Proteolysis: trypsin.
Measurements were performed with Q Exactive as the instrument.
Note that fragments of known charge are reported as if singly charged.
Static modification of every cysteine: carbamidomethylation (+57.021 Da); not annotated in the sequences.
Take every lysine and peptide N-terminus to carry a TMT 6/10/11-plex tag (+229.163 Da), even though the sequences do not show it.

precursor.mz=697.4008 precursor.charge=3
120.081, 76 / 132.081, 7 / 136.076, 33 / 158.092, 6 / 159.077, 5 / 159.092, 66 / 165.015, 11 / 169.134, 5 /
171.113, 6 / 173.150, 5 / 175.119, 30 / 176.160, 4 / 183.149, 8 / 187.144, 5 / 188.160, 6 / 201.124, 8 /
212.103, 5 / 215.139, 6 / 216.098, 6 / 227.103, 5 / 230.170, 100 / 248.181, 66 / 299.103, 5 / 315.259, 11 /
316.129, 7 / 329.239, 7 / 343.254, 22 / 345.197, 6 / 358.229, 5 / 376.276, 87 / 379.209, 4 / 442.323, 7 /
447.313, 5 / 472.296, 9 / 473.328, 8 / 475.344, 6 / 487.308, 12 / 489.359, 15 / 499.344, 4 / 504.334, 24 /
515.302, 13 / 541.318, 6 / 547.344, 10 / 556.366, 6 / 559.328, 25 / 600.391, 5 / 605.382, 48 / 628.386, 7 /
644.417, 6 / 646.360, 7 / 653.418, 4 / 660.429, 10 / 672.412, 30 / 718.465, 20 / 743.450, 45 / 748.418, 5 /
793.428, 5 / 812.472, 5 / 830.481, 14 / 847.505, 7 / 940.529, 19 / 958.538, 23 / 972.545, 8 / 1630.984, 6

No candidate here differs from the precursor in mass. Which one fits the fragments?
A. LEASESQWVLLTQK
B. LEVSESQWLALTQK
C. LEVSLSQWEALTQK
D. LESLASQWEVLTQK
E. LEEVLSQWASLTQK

LESLASQWEVLTQK, candidate D. Ion matches (b and y): 6 for A, 6 for B, 6 for C, 11 for D and 6 for E.

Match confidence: 0.99
Interpreted peaks: 230.170: whole tag | 376.276: y1 | 159.092: imm. W | 605.382: y3 | 743.450: b5 | 672.412: b4 | 559.328: b3 | 504.334: y2 | 958.538: b7 | 343.254: b1 | 718.465: y4 | 940.529: b7-H2O | 830.481: b6 | 487.308: y2-NH3 | 315.259: a1 | 472.296: b2 | 201.124: internal SL | 316.129: internal WE | 644.417: a4 | 215.139: internal LT | 216.098: internal SQ | 541.318: b3-H2O | 812.472: b6-H2O | 187.144: internal LT-CO | 159.077: internal AS